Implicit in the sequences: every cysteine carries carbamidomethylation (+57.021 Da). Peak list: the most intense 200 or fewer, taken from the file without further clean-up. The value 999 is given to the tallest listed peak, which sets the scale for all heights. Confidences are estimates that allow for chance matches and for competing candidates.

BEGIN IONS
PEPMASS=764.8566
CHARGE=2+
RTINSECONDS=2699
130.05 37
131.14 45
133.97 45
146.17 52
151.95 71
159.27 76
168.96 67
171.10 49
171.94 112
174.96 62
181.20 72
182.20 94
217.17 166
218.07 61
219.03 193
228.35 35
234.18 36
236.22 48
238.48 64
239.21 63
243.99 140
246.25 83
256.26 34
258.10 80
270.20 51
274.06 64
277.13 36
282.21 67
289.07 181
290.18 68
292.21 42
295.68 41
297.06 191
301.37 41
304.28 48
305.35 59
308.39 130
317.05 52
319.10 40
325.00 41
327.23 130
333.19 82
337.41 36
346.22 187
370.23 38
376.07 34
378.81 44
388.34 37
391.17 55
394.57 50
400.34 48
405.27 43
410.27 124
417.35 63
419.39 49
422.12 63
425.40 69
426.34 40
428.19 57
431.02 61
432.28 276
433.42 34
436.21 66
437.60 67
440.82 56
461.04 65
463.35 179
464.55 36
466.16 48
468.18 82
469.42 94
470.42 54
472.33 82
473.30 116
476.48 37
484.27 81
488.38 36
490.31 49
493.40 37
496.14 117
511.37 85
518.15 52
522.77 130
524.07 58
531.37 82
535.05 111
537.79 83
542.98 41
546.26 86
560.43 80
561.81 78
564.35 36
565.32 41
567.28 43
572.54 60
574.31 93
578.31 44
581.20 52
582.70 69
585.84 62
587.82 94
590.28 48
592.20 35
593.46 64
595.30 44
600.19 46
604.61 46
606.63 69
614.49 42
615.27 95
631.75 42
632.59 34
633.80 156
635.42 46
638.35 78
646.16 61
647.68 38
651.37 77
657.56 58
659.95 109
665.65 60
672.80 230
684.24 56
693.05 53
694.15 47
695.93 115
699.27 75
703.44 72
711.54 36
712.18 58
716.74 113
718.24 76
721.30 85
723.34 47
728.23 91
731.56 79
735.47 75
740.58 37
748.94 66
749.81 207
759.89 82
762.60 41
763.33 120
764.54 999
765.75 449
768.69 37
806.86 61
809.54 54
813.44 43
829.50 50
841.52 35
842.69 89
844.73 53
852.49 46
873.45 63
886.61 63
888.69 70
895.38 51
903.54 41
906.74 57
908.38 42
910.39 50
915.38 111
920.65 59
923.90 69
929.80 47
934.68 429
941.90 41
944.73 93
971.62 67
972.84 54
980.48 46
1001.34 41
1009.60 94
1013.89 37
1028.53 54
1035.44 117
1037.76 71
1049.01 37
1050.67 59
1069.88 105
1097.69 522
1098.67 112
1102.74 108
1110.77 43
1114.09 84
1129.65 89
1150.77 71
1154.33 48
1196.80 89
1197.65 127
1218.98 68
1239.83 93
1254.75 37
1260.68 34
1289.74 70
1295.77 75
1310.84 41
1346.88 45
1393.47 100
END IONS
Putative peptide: M(+15.99)ANVYTAEATATGGR
Est. probability: 99%
Not ruled out: none close
Mods: oxidation on M1 | Calculated monoisotopic mass: 1527.6988 Da | Error: -0.1 ppm | Backbone bonds with an ion: 6 of 14 | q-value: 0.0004 | Taxon: Deinococcus radiodurans
Annotation:
y11 1097.69
y10 934.68
b4 432.28
b2 219.03
y3 289.07
y11 13C 1098.67
y12 1196.80
b3 333.19
a3 305.35
b5 595.30
b5-NH3 578.31
y13 1310.84
y8 762.60
b4 13C 433.42

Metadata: Protein cleavage by trypsin. These are HCD spectra. The fragment scans are low resolution (about ±0.5 m/z).